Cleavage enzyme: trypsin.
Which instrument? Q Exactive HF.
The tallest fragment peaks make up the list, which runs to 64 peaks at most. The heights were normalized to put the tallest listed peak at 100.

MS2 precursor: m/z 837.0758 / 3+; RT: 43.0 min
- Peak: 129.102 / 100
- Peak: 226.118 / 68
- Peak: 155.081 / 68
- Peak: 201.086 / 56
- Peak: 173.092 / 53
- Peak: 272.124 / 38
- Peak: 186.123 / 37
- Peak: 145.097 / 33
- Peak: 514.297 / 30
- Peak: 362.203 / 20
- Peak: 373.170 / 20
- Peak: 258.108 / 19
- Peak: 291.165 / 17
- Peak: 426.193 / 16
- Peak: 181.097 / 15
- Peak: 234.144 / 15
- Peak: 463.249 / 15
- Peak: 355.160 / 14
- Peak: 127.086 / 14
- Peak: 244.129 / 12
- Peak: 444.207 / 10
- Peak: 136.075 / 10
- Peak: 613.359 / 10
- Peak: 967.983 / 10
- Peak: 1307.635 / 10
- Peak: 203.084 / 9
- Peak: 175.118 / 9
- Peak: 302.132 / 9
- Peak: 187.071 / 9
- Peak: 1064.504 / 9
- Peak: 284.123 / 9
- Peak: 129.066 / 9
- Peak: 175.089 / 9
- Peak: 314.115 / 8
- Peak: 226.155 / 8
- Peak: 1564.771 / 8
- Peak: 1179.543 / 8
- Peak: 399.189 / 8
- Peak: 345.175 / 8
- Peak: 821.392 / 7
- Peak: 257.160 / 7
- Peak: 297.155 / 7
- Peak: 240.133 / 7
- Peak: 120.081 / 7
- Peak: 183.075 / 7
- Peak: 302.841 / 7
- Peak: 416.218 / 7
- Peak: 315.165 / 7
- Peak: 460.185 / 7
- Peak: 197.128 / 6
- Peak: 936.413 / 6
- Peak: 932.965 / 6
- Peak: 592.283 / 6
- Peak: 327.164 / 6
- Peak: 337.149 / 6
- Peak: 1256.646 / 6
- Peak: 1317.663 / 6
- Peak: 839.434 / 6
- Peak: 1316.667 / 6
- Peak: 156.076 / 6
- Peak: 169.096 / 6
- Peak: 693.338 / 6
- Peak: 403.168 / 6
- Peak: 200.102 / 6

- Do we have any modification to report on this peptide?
  No reportable modification.

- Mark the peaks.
  234.144 is y2+ +KS, 291.165 is y3+ +G, 362.203 is y4+ +A, 463.249 is y5+ +T, 693.338 is y7+ +TE, 821.392 is y8+ +Q, 936.413 is y9+ +D, 1179.543 is y11+ +DK, 1307.635 is y12+ +K, 1564.771 is y15+ +GSI, 839.434 is y16++ +L, 967.983 is y19++ +AGE, 173.092 is b2+ +AT, 244.129 is b3+ +A, 373.170 is b4+ +E, 444.207 is b5+ +A, 345.175 is y4-NH3+, 155.081 is b2-H2O+, 226.118 is b3-H2O+, 355.160 is b4-H2O+, 426.193 is b5-H2O+, 145.097 is a2+, 129.066 is int. AG, 175.089 is int. AM-CO, 183.075 is int. AE-H2O, 186.123 is int. GK, 187.071 is int. GE, 201.086 is int. AE, 203.084 is int. AM, 257.160 is int. AGK, 258.108 is int. AGE, 272.124 is int. AEA, 284.123 is int. TAE-H2O, 302.132 is int. TAE

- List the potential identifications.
  ATAEAMAGELGSIKDKDQTETAGKS (0.99)

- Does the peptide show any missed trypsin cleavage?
  3, located after K14, K16 and K24.